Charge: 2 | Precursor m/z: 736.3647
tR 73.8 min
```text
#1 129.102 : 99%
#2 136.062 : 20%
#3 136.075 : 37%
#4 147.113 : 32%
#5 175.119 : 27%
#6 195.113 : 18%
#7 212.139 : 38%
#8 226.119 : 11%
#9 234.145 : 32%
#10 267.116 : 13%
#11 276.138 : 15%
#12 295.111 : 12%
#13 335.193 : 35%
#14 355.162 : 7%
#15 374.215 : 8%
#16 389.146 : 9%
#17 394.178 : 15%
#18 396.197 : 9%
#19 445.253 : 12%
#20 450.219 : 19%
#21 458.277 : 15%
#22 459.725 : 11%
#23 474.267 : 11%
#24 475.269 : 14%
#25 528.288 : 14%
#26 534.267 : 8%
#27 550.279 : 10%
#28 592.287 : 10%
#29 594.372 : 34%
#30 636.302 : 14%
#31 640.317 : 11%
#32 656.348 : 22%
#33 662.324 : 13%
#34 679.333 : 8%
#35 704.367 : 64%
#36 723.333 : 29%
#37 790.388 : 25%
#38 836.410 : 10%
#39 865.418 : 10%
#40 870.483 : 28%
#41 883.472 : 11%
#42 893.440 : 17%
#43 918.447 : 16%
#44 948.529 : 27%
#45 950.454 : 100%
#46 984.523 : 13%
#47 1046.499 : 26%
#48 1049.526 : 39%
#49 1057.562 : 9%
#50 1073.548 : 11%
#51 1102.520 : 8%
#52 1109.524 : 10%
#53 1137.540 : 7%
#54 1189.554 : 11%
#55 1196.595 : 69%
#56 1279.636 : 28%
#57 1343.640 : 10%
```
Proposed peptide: KM[Oxidation]FVGGLSWDTSK - 99%
Theoretical neutral mass: 1470.7177 Da; Error: -1.9 ppm; Cleavages seen: 12 of 12; Protein match: Heterogeneous nuclear ribonucleoprotein A/B (HNRNPAB, Q99729); Neutral mass: 1470.715 Da
Annotation: 129.102 -> y1-H2O, 147.113 -> y1, 212.139 -> b2-CH4SO, 234.145 -> y2, 276.138 -> b2, 335.193 -> y3, 389.146 -> internal SWD, 394.178 -> internal M[Oxidation]FV, 450.219 -> y4, 458.277 -> b4-CH4SO, 636.302 -> y5, 704.367 -> precursor-CH4SO^2+, 723.333 -> y6, 836.410 -> y7, 893.440 -> y8, 950.454 -> y9, 1049.526 -> y10, 1073.548 -> b10-CH4SO, 1137.540 -> b10, 1196.595 -> y11, 1279.636 -> y12-CH4SO, 1343.640 -> y12

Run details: Sample from Homo sapiens. The sample: strain: MDA-MB-231; material: cell lysate; extract: RNA pull-down with biotinylated antisense probe, on-bead tryptic digest. The digest was prepared with trypsin. Spectra were acquired by HCD fragmentation; the instrument was Orbitrap Exploris 480.